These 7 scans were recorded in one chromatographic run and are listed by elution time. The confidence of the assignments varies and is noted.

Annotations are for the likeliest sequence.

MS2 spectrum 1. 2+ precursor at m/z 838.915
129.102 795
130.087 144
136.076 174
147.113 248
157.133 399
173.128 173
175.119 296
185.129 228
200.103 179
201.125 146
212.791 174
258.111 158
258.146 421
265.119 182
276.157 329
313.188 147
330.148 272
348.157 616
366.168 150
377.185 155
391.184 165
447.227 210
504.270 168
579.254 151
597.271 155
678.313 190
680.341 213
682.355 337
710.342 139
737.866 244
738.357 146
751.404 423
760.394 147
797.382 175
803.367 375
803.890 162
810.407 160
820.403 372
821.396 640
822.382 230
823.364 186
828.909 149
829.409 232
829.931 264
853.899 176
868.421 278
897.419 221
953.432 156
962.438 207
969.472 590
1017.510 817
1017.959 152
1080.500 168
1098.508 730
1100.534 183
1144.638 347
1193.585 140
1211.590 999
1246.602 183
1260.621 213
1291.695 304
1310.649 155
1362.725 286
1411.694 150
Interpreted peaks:
* 1211.590 = y10
* 129.102 = y1-18
* 1098.508 = y9
* 348.157 = b3-18
* 969.472 = y8
* 682.355 = y5
* 868.421 = y7
* 147.113 = y1
* 829.409 = precursor-18(2+)
* 447.227 = b4-18
* 265.119 = b2
* 797.382 = y6
* 136.076 = Imm-Y
* 1080.500 = y9-18
* 366.168 = b3
* 130.087 = y1-17
* 1193.585 = y10-18
Proposed peptide: YTTVLETADYDRTK selected as M+1
Posterior probability: 0.99
Elemental formula: C73H114N18O27
Taxon: Mus musculus
Order not fixed by the main ion series: Y1-T2, Y10-T13

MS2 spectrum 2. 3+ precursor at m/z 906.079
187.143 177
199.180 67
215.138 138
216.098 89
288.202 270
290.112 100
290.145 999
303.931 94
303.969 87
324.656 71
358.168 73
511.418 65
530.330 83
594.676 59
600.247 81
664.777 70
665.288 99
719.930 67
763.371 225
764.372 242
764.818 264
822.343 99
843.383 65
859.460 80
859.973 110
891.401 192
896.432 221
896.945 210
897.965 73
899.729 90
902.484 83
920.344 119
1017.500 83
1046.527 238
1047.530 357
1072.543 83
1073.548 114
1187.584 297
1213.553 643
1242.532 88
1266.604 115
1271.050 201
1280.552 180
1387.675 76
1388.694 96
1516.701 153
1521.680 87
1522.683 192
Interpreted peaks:
* 290.145 = y2
* 1213.553 = b21(2+)
* 1187.584 = b11
* 764.818 = y12(2+)
* 1271.050 = b22(2+)
* 187.143 = a2
* 1516.701 = b14
* 215.138 = b2
* 920.344 = y7-17
* 1073.548 = b10 M+1
* 822.343 = y13(2+)
* 899.729 = precursor-18(3+)
* 1242.532 = y21-17(2+)
* 1072.543 = b10
* 600.247 = y9(2+)
* 1387.675 = b13
* 324.656 = y5(2+)
* 664.777 = y10(2+)
Proposed peptide: TLTVSGLREDDAEEYVC[+57.0215]ESRDDR selected as M+1
Posterior probability: 0.90
Elemental formula: C109H175N33O46S
Taxon: Mus musculus
Order not fixed by the main ion series: T1-L2, T3-D10, A12-E13, Y15-E18, S19-D21

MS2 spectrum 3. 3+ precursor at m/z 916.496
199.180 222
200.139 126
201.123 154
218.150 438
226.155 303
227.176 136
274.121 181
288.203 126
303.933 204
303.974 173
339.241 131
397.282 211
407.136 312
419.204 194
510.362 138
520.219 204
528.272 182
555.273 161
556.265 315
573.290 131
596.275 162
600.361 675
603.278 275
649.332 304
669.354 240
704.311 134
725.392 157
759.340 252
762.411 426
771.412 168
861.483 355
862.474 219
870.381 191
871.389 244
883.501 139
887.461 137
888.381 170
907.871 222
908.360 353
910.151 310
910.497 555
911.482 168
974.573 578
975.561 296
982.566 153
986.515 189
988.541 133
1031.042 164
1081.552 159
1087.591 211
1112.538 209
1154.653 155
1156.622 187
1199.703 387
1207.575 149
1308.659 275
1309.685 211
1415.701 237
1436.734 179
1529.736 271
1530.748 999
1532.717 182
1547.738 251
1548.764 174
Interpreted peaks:
* 1530.748 = b14-17
* 600.361 = y11(2+)
* 974.573 = y9
* 910.497 = precursor-17(3+)
* 218.150 = y2
* 762.411 = y7
* 1199.703 = y11
* 861.483 = y8
* 556.265 = b5-17
* 910.151 = precursor-18(3+)
* 649.332 = y6
* 226.155 = internal PK
* 1529.736 = b14-18
* 1547.738 = b14
* 669.354 = b6-17
* 1415.701 = b13-17
* 1087.591 = y20(2+)
* 1309.685 = y24(2+)
* 419.204 = b4-17
* 986.515 = b9-17
* 1031.042 = y19(2+)
* 555.273 = b5-18
* 725.392 = b7-18
* 201.123 = y2-17
* 573.290 = b5
* 200.139 = y2-18
Proposed peptide: QLGHHIGFLSVQDDPKLVLSMNVAK selected as M+1
Posterior probability: 0.90
Elemental formula: C123H200N34O35S
Taxon: Mus musculus
Order not fixed by the main ion series: L2-H5, G7-D14, P15-K16, S20-V23, A24-K25

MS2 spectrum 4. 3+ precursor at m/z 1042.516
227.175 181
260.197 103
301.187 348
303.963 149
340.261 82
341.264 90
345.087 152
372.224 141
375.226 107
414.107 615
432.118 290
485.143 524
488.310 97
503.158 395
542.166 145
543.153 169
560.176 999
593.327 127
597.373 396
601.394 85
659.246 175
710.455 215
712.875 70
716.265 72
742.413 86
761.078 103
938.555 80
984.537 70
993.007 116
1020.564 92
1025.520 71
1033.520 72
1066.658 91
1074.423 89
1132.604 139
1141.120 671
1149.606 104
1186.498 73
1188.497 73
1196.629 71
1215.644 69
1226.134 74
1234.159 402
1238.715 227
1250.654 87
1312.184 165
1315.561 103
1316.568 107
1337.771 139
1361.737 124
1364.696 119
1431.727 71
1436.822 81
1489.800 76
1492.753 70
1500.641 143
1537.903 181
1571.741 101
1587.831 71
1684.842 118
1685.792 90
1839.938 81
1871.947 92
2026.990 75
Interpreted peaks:
* 560.176 = b6
* 1141.120 = y22(2+)
* 414.107 = b4-18
* 485.143 = b5-18
* 1234.159 = y24(2+)
* 597.373 = y6
* 503.158 = b5
* 301.187 = y3
* 432.118 = b4
* 1238.715 = y12
* 710.455 = y7
* 1537.903 = y15
* 659.246 = b7
* 543.153 = b6-17
* 1312.184 = y26(2+)
* 345.087 = b3
* 542.166 = b6-18
* 372.224 = y4
* 1132.604 = y22-17(2+)
* 1337.771 = y13
* 1066.658 = y10
* 1436.822 = y14
* 938.555 = y9
* 716.265 = b8
* 1196.629 = y23-18(2+)
* 984.537 = y19(2+)
Proposed peptide: C[+57.0215]SN[-17.0265]SAGVGEPSETTEVTVVGDKLDIPKAPGK
Posterior probability: 0.70

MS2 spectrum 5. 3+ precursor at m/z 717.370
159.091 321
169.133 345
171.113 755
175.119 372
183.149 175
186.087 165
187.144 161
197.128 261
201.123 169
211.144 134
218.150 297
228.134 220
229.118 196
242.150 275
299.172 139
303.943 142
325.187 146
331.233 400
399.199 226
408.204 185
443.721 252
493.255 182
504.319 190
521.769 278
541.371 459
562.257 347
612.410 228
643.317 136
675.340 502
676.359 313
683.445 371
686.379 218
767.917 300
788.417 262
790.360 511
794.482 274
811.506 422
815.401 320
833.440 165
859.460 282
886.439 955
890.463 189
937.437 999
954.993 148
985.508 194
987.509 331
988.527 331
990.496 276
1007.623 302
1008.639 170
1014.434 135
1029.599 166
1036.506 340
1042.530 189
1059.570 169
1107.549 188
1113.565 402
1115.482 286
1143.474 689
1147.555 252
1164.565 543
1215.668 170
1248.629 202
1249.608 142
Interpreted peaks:
* 171.113 = b2
* 1143.474 = b11
* 541.371 = y5
* 811.506 = y8
* 331.233 = y3
* 683.445 = y7
* 1007.623 = y10
* 767.917 = y15(2+)
* 218.150 = y2
* 1115.482 = a11
* 990.496 = y19(2+)
* 242.150 = b3
* 794.482 = y8-17
* 612.410 = y6
* 686.379 = y14(2+)
* 504.319 = y10(2+)
* 890.463 = y17(2+)
* 1215.668 = y12
* 201.123 = y2-17
* 833.440 = y16(2+)
* 325.187 = internal PVQ
* 299.172 = internal VQA
Proposed peptide: VAAENMYGVGEPVQAAPIIAK + a sodium ion in place of a proton (+21.982 Da) (site open)
Posterior probability: 0.90
Taxon: Mus musculus

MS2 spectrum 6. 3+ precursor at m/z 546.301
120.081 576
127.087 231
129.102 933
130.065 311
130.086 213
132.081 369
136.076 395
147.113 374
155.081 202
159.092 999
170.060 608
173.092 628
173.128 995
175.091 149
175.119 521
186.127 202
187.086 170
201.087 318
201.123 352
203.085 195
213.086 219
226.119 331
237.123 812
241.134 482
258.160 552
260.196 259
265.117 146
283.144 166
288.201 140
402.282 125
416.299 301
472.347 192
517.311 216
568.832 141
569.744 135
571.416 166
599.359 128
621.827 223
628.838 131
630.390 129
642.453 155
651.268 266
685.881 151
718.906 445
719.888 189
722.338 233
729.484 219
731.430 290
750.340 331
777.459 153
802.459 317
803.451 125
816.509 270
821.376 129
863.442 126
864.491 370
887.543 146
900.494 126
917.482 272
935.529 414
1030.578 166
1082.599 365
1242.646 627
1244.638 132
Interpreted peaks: none made
Proposed peptide: no peptide assigned

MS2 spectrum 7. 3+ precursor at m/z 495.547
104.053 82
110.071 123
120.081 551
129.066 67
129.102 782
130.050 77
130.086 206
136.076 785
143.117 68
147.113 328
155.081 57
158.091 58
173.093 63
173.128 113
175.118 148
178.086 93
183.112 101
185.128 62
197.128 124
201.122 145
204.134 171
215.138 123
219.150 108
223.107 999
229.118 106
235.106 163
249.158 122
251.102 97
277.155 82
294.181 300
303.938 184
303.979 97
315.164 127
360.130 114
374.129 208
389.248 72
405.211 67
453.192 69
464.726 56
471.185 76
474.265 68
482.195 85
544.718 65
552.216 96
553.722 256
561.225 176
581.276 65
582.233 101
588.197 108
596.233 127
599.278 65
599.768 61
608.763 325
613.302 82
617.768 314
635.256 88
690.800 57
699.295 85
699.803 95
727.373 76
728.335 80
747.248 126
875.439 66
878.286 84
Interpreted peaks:
* 223.107 = a2
* 136.076 = Imm-Y
* 129.102 = y1-18
* 120.081 = Imm-F
* 147.113 = y1
* 608.763 = y10-18(2+)
* 617.768 = y10(2+)
* 294.181 = y2
* 130.086 = y1-17
* 561.225 = y9(2+)
* 201.122 = internal LS
* 747.248 = b6
* 173.128 = internal LS-28
* 183.112 = internal LS-18
* 251.102 = b2
* 552.216 = y9-18(2+)
* 699.803 = y11(2+) M+1
* 699.295 = y11(2+)
* 878.286 = b7
* 277.155 = y2-17
* 104.053 = Imm-M
* 453.192 = y7(2+)
* 405.211 = y3-18
* 185.128 = internal IA
Proposed peptide: SYLSEEMIAEFK, carrying a calcium ion in place of two protons (+37.947 Da) at an undetermined site
Posterior probability: 0.90
Taxon: Mus musculus

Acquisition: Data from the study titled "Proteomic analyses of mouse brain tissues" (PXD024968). Sample source (organism): Mus musculus. The study examines brain proteome changes in a creatine transporter (Slc6a8) knockout mouse model of creatine transporter deficiency and the effect of intranasal dodecyl creatine ester treatment. Label-free proteomics was done on cortex, hippocampus, cerebellum, brain stem and muscle from wild-type, vehicle-treated knockout and treated knockout mice (8 per group). This run set holds vehicle-treated knockout and wild-type mice. Enzymatic digestion was performed using trypsin. Instrument: Q Exactive HF, HCD.